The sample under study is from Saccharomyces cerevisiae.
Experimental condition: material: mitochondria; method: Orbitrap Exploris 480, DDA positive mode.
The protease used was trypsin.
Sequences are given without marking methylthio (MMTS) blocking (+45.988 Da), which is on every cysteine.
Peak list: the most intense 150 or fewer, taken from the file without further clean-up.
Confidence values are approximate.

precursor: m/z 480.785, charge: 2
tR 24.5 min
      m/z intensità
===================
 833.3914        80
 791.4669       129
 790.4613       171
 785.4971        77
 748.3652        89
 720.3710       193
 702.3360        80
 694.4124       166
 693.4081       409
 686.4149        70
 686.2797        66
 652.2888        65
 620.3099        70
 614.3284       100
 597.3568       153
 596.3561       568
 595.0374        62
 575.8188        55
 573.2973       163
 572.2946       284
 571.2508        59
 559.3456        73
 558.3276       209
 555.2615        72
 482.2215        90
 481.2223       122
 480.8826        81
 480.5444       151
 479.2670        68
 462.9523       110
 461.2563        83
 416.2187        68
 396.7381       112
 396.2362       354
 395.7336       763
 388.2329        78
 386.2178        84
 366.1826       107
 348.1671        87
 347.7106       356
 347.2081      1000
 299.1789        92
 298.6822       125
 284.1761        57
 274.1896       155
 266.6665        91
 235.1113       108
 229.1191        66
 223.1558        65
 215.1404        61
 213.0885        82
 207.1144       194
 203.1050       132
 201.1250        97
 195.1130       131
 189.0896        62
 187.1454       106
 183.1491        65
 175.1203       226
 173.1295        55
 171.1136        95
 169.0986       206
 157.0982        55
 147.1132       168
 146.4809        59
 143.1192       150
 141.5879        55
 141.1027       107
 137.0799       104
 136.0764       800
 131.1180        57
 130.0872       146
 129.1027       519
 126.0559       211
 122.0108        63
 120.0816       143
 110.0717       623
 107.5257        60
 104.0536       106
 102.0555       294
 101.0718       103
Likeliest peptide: VAPPPLPNR
Assignment confidence: near certain, 99%
Modified residues: none | Elemental formula: C44H73N13O11 | Calculated monoisotopic mass: 959.5553 Da | Intensity explained: 37% | Source protein: Phosphatidate phosphatase APP1 (APP1, P53933) | Precursor neutral mass: 959.555 Da
Interpreted peaks:
ion	m/z
a2	143.1192
b2	171.1136
y1	175.1203
y5(2+)	298.6822
y6(2+)	347.2081
y6(2+) isotope	347.7106
y3	386.2178
y7(2+)	395.7336
y7(2+) isotope	396.2362
y7(2+) 2nd isotope	396.7381
y5	596.3561
y5 isotope	597.3568
y6	693.4081
y6 isotope	694.4124
y7	790.4613
y7 isotope	791.4669